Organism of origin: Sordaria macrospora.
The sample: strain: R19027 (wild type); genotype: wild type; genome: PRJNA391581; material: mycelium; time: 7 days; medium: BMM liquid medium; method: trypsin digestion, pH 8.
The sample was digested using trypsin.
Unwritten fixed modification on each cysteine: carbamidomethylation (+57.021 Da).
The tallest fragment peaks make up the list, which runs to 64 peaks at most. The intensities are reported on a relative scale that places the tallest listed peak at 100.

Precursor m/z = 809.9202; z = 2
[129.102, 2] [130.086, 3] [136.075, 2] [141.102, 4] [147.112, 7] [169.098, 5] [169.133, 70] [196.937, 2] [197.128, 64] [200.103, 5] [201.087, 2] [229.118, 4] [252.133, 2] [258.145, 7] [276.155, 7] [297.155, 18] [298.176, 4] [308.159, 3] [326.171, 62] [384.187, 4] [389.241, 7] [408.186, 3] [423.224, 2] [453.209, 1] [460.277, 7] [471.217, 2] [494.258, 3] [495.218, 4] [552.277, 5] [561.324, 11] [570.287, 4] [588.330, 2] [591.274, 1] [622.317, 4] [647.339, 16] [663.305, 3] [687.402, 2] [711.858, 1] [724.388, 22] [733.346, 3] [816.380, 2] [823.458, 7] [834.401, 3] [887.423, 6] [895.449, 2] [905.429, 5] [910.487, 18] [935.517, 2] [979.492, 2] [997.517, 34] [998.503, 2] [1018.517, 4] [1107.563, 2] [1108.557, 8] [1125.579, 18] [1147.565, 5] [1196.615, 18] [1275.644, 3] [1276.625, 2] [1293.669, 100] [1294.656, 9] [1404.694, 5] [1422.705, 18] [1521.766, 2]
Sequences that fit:
  PVEPAQSSVYTALEK: 99%
Modified residues: none
Chemical formula: C72H115N17O25
Precursor error: +0.5 ppm
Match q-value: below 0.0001
Protein's organism: Sordaria macrospora
Observed mass: 1617.826 Da
Residues whose order the peaks leave open: none
Explained peaks: y(12) 1293.669, a(2) 169.133, b(2) 197.128, b(3) 326.171, y(9) 997.517, y(6) 724.388, y(11) 1196.615, y(10) 1125.579, y(13) 1422.705, int PAQ 297.155, y(8) 910.487, y(12)^2 647.339, y(5) 561.324, y(10)-NH3 1108.557, y(7) 823.458, y(4) 460.277, y(2)-H2O 258.145, y(2) 276.155, y(3) 389.241, y(1) 147.112, int AQ 200.103, y(13)-H2O 1404.694, int PA 169.098, int PAQSSV 570.287, a(3) 298.176, int PAQS 384.187, b(6) 622.317, int PA-CO 141.102, int VE 229.118, b(5) 494.258, y(12)-H2O 1275.644, b(3)-H2O 308.159, y(1)-NH3 130.086, y(1)-H2O 129.102, imm. Y 136.075, b(9) 895.449, y(14) 1521.766, y(10)-H2O 1107.563, b(4) 423.224, int PAQSS 471.217, y(13)^2 711.858